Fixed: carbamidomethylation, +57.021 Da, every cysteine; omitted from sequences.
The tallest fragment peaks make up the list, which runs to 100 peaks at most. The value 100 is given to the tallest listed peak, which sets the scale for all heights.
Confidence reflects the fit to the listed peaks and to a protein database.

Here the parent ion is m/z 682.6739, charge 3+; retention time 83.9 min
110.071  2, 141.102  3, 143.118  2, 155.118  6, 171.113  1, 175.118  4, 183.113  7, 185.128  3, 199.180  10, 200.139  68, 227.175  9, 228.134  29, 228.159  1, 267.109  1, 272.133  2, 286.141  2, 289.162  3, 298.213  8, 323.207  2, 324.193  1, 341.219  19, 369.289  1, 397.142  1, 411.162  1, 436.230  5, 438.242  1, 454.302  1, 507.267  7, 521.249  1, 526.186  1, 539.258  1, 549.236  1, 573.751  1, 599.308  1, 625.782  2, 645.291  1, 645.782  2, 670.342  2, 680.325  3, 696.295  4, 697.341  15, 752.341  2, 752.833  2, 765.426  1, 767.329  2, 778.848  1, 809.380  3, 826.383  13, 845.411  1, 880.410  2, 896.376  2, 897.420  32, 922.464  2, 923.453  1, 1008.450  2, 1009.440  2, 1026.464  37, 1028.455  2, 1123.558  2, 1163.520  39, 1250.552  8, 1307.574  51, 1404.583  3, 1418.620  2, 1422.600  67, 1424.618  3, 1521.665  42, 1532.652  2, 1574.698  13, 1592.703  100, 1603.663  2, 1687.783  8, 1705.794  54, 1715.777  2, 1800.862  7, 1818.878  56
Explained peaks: {"175.118": "y1", "289.162": "y2", "436.230": "y3", "507.267": "y4", "697.341": "y5", "826.383": "y6", "897.420": "y7", "1026.464": "y8", "1163.520": "y9", "1250.552": "y10", "625.782": "y10++", "1307.574": "y11", "1422.600": "y12", "1521.665": "y13", "1592.703": "y14", "1705.794": "y15", "1818.878": "y16", "228.134": "b2", "341.219": "b3", "454.302": "b4", "272.133": "y2-NH3", "1008.450": "y8-H2O", "1009.440": "y8-NH3", "573.751": "y9-NH3++", "645.291": "y11-H2O++", "645.782": "y11-NH3++", "1404.583": "y12-H2O", "1574.698": "y14-H2O", "1687.783": "y15-H2O", "1800.862": "y16-H2O", "323.207": "b3-H2O", "324.193": "b3-NH3", "200.139": "a2", "143.118": "int. AV-CO", "171.113": "int. AV", "185.128": "int. IA", "199.180": "int. IL-CO", "227.175": "int. IL", "267.109": "int. HE", "286.141": "int. AVD", "298.213": "int. LIA", "411.162": "int. GSHE", "110.071": "immonium H"}
Hits:
  NILIAVDGSHEAEW(kyn)AFNR	good
PTMs: oxidation to kynurenine on W14
Molecular formula: C90H136N26O29
Precursor mass error: +1.6 ppm
Cleavages seen: 16 of 17
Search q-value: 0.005
Protein match: Putative universal stress protein SAV1710 (SAV1710, Q99TF3)
Protein positions: 6-23
Protein's organism: Staphylococcus aureus
Order taken from the database: N1-I2

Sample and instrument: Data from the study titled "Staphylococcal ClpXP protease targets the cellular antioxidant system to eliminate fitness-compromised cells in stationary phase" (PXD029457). The sample was obtained from Staphylococcus aureus. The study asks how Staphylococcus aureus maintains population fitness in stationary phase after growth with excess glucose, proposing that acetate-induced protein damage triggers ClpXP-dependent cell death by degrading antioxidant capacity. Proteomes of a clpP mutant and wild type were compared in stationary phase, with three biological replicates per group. The protein sample was treated with trypsin for digestion. For these measurements the instrument was Orbitrap Fusion Lumos.